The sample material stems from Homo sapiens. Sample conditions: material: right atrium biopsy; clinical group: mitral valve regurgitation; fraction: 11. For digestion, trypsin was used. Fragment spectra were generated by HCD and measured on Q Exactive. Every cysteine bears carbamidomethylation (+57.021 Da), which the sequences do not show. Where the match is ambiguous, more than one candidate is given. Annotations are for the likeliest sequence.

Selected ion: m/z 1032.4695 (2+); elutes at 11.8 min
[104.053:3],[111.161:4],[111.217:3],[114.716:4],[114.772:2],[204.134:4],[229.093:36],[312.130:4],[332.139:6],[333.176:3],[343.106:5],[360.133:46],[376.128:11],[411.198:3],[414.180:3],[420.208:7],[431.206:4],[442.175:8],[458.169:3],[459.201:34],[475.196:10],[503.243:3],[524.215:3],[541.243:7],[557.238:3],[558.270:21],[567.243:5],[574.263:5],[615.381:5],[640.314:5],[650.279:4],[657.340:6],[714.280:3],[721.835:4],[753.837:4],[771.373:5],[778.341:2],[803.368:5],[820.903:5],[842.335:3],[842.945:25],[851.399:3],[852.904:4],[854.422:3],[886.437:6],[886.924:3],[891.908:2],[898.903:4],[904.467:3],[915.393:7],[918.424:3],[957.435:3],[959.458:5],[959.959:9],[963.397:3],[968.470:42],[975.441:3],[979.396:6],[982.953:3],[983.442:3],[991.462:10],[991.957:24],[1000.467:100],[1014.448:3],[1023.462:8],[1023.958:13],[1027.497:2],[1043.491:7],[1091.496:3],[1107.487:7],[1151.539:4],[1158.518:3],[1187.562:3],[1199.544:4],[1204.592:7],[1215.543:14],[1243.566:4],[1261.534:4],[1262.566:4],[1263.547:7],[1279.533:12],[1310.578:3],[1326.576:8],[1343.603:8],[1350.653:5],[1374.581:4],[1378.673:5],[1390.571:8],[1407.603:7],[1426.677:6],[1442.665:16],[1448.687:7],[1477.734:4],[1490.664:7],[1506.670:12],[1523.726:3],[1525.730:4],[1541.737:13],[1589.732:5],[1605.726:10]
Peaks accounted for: 204.134 = y(2)+ +GK; 333.176 = y(3)+ +E; 420.208 = y(4)+ +S; 567.243 = y(5)+ +M(+15.99); 714.280 = y(6)+ +M(+15.99); 842.335 = y(7)+ +Q; 979.396 = y(8)+ +H; 1107.487 = y(9)+ +K; 1279.533 = y(11)+ +GD; 1407.603 = y(12)+ +Q; 1506.670 = y(13)+ +V; 753.837 = y(13)++; 1605.726 = y(14)+ +V; 803.368 = y(14)++; 852.904 = y(15)++ +V; 918.424 = y(16)++ +M; 975.441 = y(17)++ +N; 229.093 = b(2)+ +NN; 360.133 = b(3)+ +M; 459.201 = b(4)+ +V; 558.270 = b(5)+ +V; 657.340 = b(6)+ +V; 957.435 = b(9)+ +QGD; 1350.653 = b(12)+ +KHQ; 503.243 = y(5)-CH4SO+; 650.279 = y(6)-CH4SO+; 778.341 = y(7)-CH4SO+; 915.393 = y(8)-CH4SO+; 1043.491 = y(9)-CH4SO+; 1158.518 = y(10)-CH4SO+; 1215.543 = y(11)-CH4SO+; 1261.534 = y(11)-H2O+; 1343.603 = y(12)-CH4SO+; 1390.571 = y(12)-NH3+; 1442.665 = y(13)-CH4SO+; 721.835 = y(13)-CH4SO++; 1541.737 = y(14)-CH4SO+; 771.373 = y(14)-CH4SO++; 820.903 = y(15)-CH4SO++; 343.106 = b(3)-NH3+; 442.175 = b(4)-NH3+; 541.243 = b(5)-NH3+; 640.314 = b(6)-NH3+; 1204.592 = b(11)-H2O+; 332.139 = a(3)+; 431.206 = a(4)+; 1000.467 = parent-CH4SO++; 1023.462 = parent-H2O++; 1023.958 = parent-NH3++; 104.053 = M immonium
First choice: NNMVVVQGDKHQM(+15.99)M(+15.99)SEGK - very high, 99%
Modified residues: oxidation on M13 and oxidation on M14 | Calculated monoisotopic mass: 2062.9234 Da | Mass error: +0.5 ppm | Explained intensity: 63% | Bond coverage: 15 of 17 | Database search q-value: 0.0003 | Protein's organism: Homo sapiens | Stretches of unproven order: G8-D9, G17-K18